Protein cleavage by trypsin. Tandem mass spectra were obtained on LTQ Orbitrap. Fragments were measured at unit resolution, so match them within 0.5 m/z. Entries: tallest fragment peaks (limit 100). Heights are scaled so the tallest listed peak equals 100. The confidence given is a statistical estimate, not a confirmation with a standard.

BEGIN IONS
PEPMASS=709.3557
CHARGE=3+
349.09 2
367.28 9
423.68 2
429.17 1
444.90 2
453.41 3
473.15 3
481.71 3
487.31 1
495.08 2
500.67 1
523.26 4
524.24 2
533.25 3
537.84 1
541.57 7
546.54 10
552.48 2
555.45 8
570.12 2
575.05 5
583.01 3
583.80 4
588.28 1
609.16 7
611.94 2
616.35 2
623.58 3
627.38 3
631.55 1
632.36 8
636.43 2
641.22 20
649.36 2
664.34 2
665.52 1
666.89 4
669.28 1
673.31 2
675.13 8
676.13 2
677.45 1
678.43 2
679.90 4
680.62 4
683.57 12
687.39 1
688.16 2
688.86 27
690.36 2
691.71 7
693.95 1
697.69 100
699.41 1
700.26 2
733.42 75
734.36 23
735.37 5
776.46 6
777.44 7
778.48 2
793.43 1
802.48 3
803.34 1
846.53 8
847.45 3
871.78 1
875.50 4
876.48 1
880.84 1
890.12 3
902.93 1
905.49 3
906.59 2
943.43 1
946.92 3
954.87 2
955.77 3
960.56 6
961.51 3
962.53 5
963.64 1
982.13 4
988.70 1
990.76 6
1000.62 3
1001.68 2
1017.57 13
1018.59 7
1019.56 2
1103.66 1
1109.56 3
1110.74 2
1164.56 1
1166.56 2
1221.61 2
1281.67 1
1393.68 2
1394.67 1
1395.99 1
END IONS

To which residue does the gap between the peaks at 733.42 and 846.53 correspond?
The step is 113.11; leucine or isoleucine (L/I) has residue mass 113.08 and matches it.

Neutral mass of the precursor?
With 1.00728 as the proton mass, (m/z − 1.00728) × 3 = 2125.045 Da.

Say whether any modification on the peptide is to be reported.
Yes, it carries propionamide on C15.

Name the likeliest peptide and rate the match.
1) IDRYTQQGFGNLPIC[+71.0371]MAK (confidence 0.90)

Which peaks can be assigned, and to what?
367.28: b(3)-H2O or y(6)++, 453.41: b(7)++, 523.26: y(4), 524.24: y(4) isotope, 546.54: b(9)-H2O++, 555.45: b(9)++, 583.01: y(10)++, 583.80: b(10)++, 636.43: y(5), 641.22: b(11)++, 649.36: b(5), 697.69: b(12)++, 733.42: y(6), 734.36: y(6) isotope, 777.44: b(6), 778.48: b(6) isotope, 802.48: b(14)++, 846.53: y(7), 847.45: y(7) isotope, 905.49: b(7), 906.59: b(7) isotope, 960.56: y(8), 961.51: y(8) isotope, 962.53: b(8), 963.64: b(8) isotope, 990.76: b(17)++, 1017.57: y(9), 1018.59: y(9) isotope, 1109.56: b(9), 1110.74: b(9) isotope, 1166.56: b(10), 1221.61: y(11)

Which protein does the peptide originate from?
Monofunctional C1-tetrahydrofolate synthase, mitochondrial (Mthfd1l, Q3V3R1), residues 891 to 908.